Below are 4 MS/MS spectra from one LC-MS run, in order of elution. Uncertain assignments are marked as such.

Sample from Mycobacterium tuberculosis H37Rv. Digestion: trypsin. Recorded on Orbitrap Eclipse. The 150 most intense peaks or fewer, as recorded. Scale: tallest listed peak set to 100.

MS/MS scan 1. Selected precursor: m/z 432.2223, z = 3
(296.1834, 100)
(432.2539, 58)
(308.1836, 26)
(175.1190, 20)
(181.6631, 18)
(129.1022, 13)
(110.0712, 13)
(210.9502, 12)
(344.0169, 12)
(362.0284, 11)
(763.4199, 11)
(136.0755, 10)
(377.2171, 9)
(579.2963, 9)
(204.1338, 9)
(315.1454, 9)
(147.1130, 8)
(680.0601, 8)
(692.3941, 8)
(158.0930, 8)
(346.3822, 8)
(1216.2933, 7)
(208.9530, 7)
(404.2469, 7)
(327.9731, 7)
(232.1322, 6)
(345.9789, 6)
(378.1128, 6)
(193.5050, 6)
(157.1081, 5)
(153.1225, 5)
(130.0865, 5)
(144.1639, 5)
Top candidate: no reliable match

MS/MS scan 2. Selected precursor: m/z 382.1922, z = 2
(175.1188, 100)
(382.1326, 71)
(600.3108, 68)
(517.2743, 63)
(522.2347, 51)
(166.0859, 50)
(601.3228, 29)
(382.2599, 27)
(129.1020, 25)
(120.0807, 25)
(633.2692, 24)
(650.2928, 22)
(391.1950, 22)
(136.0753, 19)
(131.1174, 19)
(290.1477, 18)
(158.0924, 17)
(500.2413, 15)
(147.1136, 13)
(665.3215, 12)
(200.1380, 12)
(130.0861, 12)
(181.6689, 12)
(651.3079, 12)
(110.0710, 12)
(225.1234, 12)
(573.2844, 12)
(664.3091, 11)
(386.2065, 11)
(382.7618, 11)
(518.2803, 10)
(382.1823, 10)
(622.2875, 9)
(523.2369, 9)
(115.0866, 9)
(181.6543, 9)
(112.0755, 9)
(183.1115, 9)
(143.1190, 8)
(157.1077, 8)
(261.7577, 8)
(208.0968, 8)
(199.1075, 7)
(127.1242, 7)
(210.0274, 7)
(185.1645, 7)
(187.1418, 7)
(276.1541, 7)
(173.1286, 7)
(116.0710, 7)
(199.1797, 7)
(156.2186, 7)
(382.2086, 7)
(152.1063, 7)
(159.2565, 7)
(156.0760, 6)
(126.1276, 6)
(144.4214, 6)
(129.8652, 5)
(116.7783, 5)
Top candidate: no reliable match

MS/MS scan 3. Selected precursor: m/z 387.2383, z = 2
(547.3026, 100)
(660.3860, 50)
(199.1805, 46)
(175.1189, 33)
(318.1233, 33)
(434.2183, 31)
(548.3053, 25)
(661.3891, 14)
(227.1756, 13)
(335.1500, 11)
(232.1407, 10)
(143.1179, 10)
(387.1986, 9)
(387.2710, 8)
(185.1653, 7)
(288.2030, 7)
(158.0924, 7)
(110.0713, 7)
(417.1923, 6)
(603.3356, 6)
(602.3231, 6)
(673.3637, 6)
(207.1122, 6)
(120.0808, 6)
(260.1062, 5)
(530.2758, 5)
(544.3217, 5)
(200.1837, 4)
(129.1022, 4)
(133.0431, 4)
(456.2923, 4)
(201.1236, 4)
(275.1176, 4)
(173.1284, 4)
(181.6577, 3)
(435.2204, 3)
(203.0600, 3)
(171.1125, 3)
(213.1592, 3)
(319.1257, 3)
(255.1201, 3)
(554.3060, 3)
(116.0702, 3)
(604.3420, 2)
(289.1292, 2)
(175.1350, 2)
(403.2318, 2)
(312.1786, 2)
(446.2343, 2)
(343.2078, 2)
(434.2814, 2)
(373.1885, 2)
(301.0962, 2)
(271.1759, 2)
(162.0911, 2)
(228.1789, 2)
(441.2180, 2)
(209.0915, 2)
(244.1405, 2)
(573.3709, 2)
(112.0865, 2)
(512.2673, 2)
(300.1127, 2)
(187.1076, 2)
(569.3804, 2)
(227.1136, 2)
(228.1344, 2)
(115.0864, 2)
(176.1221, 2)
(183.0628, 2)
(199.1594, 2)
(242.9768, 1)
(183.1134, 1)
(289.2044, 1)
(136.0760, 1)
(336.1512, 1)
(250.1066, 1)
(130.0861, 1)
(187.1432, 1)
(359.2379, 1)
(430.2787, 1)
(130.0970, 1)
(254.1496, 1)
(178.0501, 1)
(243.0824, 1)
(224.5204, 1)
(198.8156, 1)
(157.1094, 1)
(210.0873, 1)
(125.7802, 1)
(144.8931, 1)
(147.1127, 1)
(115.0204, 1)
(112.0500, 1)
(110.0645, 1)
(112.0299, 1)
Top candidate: LIGMALR
How sure: 0.80
Peak labels:
mz,ion
112.0865,imm(R-17)
143.1179,int. IG-28
157.1094,y1-18
158.0924,y1-17
171.1125,int. IG
175.1189,y1
176.1221,y1 isotope
199.1805,a2
200.1837,a2 isotope
227.1756,b2
228.1789,b2 isotope
260.1062,int. GMA
271.1759,y2-17
288.2030,y2
289.2044,y2 isotope
359.2379,y3
373.1885,int. IGMA
530.2758,y5-17
547.3026,y5
548.3053,y5 isotope
660.3860,y6
661.3891,y6 isotope

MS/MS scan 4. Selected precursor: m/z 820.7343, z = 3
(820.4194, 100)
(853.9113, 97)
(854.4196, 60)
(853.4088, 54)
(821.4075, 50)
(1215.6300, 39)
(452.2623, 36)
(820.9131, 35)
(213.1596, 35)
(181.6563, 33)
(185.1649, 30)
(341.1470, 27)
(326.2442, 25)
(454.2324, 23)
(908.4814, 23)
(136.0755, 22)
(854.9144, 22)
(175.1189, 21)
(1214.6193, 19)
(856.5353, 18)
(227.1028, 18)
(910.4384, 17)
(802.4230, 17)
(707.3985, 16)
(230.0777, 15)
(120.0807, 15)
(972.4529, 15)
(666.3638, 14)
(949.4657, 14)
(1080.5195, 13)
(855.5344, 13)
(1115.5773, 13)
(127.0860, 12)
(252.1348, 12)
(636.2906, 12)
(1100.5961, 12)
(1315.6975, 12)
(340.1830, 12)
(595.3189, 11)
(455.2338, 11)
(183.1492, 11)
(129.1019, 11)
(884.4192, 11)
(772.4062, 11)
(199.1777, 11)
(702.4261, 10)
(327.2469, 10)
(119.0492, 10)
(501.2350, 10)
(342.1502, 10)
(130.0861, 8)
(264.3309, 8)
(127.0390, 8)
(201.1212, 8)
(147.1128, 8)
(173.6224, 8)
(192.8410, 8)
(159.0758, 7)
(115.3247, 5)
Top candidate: not identified